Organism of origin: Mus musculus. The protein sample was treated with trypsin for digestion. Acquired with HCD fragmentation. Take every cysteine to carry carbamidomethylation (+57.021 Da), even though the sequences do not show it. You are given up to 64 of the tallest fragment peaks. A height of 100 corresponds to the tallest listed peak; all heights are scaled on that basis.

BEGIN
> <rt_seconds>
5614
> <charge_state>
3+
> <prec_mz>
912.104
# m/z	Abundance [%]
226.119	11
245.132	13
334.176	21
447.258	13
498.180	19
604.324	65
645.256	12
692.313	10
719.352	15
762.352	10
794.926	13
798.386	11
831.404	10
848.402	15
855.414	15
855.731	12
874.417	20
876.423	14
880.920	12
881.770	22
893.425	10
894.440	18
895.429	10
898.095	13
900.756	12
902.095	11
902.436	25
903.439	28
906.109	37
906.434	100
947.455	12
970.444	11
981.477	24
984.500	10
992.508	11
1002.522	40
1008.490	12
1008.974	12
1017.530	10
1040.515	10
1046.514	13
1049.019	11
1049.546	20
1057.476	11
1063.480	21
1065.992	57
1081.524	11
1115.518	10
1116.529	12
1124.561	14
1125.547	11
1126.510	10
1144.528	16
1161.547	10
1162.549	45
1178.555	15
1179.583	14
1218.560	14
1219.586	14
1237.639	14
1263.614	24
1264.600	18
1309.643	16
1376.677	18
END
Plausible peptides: none found
Observed mass: 2733.290 Da